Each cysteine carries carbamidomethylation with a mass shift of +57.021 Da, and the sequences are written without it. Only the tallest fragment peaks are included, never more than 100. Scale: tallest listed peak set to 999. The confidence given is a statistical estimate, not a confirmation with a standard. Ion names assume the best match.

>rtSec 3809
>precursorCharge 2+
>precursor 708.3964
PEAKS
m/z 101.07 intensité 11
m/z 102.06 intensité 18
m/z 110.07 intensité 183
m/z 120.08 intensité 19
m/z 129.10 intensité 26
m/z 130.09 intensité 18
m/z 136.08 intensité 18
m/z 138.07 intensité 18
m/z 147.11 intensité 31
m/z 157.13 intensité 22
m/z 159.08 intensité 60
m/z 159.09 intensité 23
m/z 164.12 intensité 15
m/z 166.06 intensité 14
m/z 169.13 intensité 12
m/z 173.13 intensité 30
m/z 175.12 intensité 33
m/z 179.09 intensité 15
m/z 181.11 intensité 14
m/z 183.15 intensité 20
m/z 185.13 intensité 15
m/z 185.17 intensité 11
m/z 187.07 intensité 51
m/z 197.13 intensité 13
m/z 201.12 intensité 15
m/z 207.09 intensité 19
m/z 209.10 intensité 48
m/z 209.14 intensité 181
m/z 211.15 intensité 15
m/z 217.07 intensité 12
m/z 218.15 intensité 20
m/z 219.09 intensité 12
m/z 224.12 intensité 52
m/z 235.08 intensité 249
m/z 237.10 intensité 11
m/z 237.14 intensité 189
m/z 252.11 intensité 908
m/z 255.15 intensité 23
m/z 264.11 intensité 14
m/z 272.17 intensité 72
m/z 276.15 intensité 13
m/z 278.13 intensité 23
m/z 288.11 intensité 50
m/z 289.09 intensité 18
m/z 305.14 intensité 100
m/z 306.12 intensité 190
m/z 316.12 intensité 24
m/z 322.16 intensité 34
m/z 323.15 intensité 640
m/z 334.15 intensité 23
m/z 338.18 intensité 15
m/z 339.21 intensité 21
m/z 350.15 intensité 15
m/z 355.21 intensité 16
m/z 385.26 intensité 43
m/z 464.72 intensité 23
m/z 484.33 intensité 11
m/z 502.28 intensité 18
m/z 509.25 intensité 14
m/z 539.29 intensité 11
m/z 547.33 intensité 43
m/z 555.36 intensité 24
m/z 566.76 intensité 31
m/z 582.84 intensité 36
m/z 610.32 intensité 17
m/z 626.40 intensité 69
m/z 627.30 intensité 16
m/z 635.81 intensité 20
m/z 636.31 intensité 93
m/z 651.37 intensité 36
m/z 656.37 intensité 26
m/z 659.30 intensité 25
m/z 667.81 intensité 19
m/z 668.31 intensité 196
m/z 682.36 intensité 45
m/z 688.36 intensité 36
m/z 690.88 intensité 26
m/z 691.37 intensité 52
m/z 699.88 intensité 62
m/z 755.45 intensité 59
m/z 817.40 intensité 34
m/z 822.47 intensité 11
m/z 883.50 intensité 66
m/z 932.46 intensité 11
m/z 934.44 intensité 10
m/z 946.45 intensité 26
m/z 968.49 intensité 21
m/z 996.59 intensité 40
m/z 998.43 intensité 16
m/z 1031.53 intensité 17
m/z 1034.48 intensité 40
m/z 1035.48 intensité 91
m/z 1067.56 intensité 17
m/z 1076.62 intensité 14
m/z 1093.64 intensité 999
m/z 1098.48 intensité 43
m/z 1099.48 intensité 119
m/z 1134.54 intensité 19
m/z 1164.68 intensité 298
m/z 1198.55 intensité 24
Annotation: 101.07 Q immonium, 102.06 E immonium, 110.07 H immonium, 175.12 y1, 181.11 internal HA-CO, 183.15 internal PL-CO, 209.10 internal HA, 211.15 internal PL, 224.12 a2, 235.08 b2-NH3, 252.11 b2, 255.15 y2-NH3, 272.17 y2, 305.14 b3-H2O, 306.12 b3-NH3, 323.15 b3, 339.21 internal PLQ, 385.26 y3, 484.33 y4, 539.29 internal PLQEA, 547.33 y10(2+), 555.36 y5, 582.84 y11(2+), 610.32 internal PLQEAA, 626.40 y6, 651.37 y12(2+), 699.88 precursor-NH3(2+), 755.45 y7, 883.50 y8, 932.46 b9, 996.59 y9, 1031.53 b10, 1076.62 y10-NH3, 1093.64 y10, 1164.68 y11
Match: NHAPLQEAAVIPR [99%]
Mods: none; Precursor mass error: +7.2 ppm; Intensity explained: 67%; Taxon: Homo sapiens; Residues the ladder does not order: none

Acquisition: The sample was prepared from Homo sapiens. Sample conditions: material: saliva; clinical group: healthy; fraction: 3. For these spectra the fragmentation method was HCD.